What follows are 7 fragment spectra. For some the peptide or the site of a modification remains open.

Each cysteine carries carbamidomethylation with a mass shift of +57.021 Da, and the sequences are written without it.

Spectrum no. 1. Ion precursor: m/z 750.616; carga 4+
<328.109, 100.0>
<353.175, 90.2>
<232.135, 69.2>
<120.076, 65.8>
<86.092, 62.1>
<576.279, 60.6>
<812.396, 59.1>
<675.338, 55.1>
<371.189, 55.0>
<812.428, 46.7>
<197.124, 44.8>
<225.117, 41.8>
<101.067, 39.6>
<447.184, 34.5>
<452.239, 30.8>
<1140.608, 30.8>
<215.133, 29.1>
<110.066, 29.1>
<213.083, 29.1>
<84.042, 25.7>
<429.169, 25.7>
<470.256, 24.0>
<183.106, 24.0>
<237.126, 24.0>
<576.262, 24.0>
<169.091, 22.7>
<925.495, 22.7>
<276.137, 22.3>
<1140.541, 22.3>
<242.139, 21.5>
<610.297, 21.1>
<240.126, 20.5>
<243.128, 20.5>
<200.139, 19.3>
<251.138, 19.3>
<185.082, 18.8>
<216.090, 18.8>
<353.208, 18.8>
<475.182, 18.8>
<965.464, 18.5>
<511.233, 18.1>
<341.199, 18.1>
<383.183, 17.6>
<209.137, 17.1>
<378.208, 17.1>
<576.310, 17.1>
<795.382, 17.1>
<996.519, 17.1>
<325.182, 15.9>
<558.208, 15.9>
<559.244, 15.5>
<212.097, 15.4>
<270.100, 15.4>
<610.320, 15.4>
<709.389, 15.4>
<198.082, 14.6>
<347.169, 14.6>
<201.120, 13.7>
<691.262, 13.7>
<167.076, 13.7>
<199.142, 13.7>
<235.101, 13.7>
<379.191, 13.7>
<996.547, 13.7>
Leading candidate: EIQVVSAIPDDFTDNSQGSAIHVTQDGR [fairly confident, 90%]
Mods: none
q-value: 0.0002
Protein: 6-phosphogluconolactonase (pgl, O34499)
Observed mass: 2998.435 Da
Order not fixed by the main ion series: E1-Q3, V5-S19, T24-Q25, D26-R28
Peak identities: y3 347.17 | b3-18 353.18 | b3 371.19 | b4 470.26 | internal PDDF 475.18 | y5-17 559.24 | y5 576.28 | y6 675.34 | b7-18 709.39 | y7-17 795.38 | y7 812.40 | y8 925.50 | y9 996.52

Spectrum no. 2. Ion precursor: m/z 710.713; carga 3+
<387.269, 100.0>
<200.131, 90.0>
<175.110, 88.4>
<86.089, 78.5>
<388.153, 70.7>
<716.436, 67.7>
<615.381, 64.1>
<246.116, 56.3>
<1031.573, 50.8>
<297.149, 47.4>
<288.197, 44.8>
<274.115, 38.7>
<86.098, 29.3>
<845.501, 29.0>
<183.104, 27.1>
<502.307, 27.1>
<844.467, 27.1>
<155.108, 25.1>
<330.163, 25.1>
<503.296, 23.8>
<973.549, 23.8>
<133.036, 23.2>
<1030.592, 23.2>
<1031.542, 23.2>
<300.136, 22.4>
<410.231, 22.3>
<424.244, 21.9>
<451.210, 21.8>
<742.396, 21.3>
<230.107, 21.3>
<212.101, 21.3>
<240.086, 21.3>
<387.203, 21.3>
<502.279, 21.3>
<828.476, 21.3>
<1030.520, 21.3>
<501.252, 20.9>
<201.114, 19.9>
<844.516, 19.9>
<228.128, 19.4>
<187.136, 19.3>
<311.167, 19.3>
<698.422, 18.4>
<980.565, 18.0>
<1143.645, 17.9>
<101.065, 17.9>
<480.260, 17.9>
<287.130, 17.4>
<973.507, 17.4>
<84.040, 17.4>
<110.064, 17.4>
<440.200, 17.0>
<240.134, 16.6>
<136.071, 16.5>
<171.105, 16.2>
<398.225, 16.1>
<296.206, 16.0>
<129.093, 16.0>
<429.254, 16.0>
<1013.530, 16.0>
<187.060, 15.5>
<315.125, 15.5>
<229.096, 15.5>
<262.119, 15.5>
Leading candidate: NICLLGATGSIGEQTLDVLR [fairly confident, 90%]
Mods: only the fixed ones
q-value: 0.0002
Protein: 1-deoxy-D-xylulose 5-phosphate reductoisomerase (dxr, O31753)
Observed mass: 2129.117 Da
Order not fixed by the main ion series: N1-L4, L5-A7, T8-S10, I11-G12, E13-Q14, V18-R20
Peak identities: L/I immonium 86.10 | y3 387.27 | b4 501.25 | y4 502.31 | y5 615.38 | y6-18 698.42 | y6 716.44 | b7 742.40 | y8 973.55 | y9-17 1013.53 | y10 1143.65

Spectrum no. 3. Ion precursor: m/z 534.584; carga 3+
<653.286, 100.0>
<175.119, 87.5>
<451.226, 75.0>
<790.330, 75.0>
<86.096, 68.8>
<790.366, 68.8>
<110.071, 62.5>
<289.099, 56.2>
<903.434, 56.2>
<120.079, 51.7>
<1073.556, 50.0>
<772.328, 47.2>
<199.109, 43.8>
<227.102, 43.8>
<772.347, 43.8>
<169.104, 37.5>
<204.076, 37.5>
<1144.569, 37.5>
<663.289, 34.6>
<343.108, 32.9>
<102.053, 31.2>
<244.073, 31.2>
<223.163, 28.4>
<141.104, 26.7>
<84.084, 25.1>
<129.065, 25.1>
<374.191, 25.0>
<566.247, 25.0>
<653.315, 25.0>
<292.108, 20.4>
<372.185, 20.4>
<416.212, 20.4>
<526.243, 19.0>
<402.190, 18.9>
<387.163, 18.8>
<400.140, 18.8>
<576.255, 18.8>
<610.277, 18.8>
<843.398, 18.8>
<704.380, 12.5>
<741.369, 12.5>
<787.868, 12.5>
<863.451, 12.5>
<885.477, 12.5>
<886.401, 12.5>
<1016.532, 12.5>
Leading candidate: APECAGIIHSDFER [confident, 99%]
Mods: only the fixed ones
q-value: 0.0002
Protein: Ribosome-binding ATPase YchF (ychF, P37518)
Observed mass: 1600.730 Da
Order not fixed by the main ion series: A1-C4, I8-H9, F12-E13
Peak identities: L/I immonium 86.10 | E immonium 102.05 | H immonium 110.07 | F immonium 120.08 | internal AG 129.07 | a2 141.10 | y1 175.12 | internal PE-28 199.11 | internal PE 227.10 | y6-17^2 387.16 | y3 451.23 | y4 566.25 | b11^2 576.26 | y5 653.29 | y6-18 772.33 | y7-17 886.40 | y7 903.43 | y8 1016.53 | y9 1073.56 | y10 1144.57

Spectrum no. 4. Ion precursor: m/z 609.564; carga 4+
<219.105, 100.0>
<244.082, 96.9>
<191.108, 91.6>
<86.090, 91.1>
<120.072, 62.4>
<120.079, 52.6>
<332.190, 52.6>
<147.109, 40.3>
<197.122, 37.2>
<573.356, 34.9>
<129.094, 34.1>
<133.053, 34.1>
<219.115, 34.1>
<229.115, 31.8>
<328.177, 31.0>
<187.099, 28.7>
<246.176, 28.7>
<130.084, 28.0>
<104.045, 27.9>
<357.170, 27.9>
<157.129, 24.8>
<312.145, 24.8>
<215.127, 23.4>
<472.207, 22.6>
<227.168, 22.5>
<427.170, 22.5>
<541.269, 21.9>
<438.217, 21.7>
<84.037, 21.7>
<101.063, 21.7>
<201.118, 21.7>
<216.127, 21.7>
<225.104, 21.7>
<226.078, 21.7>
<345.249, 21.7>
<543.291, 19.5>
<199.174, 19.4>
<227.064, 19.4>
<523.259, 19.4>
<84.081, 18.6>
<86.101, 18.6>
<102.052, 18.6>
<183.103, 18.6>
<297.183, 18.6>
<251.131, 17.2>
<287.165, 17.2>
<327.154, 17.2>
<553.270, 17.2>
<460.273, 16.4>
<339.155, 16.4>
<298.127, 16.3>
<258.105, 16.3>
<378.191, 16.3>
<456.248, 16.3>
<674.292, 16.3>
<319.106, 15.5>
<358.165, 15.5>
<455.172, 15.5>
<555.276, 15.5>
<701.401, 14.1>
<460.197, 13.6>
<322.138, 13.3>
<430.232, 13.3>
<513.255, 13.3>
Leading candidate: FALIDESKVDQEMLDQIDVVK [fairly confident, 90%]
Mods: none
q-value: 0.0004
Protein: PTS system trehalose-specific EIIBC component (treP, P39794)
Observed mass: 2434.227 Da
Order not fixed by the main ion series: F1-A2, I4-D15
Peak identities: K-17 immonium 84.08 | F immonium 120.08 | y1-17 130.08 | y1 147.11 | b2 219.12 | y2 246.18 | b3 332.19 | y3 345.25 | y4 460.27 | y5 573.36 | y6 701.40

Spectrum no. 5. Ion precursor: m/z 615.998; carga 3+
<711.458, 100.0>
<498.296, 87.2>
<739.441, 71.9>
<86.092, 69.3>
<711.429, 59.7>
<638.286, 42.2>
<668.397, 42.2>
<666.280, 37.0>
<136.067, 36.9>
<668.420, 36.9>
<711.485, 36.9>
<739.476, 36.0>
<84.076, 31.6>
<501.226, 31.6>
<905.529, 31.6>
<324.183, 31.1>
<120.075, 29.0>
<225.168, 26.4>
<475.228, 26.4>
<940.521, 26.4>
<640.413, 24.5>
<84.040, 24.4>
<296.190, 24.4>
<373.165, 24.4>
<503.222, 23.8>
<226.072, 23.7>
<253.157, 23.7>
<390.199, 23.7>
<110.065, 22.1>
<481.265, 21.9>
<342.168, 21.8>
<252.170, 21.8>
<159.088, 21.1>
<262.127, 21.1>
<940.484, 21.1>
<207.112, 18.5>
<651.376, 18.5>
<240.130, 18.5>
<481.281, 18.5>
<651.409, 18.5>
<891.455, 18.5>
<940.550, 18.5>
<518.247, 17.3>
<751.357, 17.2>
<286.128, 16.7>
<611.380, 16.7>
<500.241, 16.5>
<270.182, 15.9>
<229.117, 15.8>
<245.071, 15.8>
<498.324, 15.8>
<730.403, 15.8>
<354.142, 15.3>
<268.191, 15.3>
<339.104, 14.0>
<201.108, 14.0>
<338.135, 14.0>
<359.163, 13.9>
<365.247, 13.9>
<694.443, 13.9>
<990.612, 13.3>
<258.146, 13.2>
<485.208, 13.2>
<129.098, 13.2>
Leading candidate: RLLDLGAPS(ph)IIVQNEK [fairly confident, 90%]
Mods: phosphorylation on S9
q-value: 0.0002
Protein: DNA-directed RNA polymerase subunit beta' (rpoC, P37871)
Observed mass: 1844.972 Da
Order not fixed by the main ion series: R1-D4, P8-I10, I11-V12, N14-K16
Peak identities: y2-18 258.15 | y3-17 373.17 | y3 390.20 | b4-17 481.28 | b4 498.30 | y4-18 500.24 | y4-17 501.23 | y4 518.25 | b5 611.38 | a6 640.41 | b6-17 651.38 | b6 668.42 | y6 730.40 | b7 739.44 | b9-98 905.53

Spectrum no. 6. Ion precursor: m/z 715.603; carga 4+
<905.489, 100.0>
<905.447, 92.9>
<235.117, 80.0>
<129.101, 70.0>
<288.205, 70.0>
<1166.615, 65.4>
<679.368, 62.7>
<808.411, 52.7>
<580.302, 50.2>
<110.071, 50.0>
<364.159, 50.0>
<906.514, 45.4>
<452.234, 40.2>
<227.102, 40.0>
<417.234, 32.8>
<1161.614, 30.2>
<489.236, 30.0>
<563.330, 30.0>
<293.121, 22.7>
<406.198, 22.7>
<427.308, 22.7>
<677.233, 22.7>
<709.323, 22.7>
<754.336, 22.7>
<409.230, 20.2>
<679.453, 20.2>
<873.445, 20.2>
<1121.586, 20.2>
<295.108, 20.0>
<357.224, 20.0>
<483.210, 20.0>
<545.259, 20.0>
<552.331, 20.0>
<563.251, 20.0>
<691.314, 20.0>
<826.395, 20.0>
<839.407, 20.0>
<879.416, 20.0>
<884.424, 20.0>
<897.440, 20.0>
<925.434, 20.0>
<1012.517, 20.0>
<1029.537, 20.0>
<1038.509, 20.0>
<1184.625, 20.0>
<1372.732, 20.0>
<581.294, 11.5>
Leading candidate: KLNVYRGS(ph)EHPHEAQKPEVYELR [leaning, 80%]; alternatively KLNVY(ph)RGSEHPHEAQKPEVYELR [doubtful, 10%]
Protein: Large ribosomal subunit protein uL13 (rplM, P70974)
Observed mass: 2858.383 Da
Peak identities for the first candidate: H immonium 110.07 | internal EHP 364.16 | y3 417.23 | internal PHEAQ 563.25 | y4 580.30 | y5 679.37 | y6 808.41 | b9-98 1029.54 | y9 1161.61

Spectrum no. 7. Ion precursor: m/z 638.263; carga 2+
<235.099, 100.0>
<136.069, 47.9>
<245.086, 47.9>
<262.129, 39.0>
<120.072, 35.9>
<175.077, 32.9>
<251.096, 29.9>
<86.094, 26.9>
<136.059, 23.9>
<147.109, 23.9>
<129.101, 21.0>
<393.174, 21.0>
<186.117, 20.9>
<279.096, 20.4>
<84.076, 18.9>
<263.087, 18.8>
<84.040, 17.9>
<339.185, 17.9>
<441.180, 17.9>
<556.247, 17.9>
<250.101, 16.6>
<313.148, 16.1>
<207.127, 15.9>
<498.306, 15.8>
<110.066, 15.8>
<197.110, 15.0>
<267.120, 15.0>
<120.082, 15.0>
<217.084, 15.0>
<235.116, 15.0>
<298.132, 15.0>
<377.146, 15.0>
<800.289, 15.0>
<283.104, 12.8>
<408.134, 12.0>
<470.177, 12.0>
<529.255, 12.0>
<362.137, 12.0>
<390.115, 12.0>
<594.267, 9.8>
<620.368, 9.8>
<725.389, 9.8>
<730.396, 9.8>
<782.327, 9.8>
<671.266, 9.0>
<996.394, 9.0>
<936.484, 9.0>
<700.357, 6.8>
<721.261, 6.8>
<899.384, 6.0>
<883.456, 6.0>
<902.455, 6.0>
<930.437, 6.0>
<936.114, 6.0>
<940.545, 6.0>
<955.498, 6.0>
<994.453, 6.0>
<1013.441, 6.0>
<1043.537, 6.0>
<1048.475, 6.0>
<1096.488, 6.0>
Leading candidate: DFNVEDYMDK [fairly confident, 90%]
Mods: none
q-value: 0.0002
Protein: 3-oxoacyl-[acyl-carrier-protein] synthase 2 (fabF, O34340)
Observed mass: 1274.511 Da
Order not fixed by the main ion series: D1-F2, V4-E5, M8-K10
Peak identities: F immonium 120.08 | y1-18 129.10 | b3 377.15 | y3 393.17 | y7-18^2 441.18 | y4 556.25 | y5 671.27 | y7 899.38 | b8-18 996.39 | y8 1013.44

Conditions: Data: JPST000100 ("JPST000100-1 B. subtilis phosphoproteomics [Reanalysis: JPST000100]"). Source species: Bacillus subtilis. Sample details: extract: phosphopeptide enrichment. Proteins were cut into peptides with trypsin. MS/MS acquired on TripleTOF 5600.